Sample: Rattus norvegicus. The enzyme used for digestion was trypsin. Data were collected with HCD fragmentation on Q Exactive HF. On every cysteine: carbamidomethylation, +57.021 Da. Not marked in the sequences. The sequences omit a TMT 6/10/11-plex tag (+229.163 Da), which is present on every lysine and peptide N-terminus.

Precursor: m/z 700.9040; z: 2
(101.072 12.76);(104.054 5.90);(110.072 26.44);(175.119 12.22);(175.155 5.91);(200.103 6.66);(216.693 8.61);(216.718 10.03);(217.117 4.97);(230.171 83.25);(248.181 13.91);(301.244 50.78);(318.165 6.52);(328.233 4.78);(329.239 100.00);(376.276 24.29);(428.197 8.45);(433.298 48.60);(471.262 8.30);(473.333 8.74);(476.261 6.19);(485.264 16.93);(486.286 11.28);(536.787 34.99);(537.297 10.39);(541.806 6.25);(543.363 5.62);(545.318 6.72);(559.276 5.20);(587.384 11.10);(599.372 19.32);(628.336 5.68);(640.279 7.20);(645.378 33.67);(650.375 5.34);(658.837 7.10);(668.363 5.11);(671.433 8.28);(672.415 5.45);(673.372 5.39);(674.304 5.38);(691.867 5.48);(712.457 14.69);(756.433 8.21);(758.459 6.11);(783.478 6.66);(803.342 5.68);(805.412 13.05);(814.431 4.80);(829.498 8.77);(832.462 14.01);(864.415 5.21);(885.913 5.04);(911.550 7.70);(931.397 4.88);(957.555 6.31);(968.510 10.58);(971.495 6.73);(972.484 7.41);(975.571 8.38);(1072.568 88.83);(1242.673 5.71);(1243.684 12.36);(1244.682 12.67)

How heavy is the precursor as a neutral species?
(m/z − 1.00728) × 2 = 1399.793 Da.

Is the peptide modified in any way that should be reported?
No modification to report.

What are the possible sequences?
VPGLCPDGK
Confidence in the match: probable

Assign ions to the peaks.
329.24 b1, 1072.57 y8, 230.17 whole tag, 301.24 a1, 433.30 y2, 536.79 y8 2+, 645.38 y4, 376.28 y1, 805.41 y5, 968.51 b7, 428.20 internal-PGLC, 756.43 b5, 640.28 internal-PGLCPD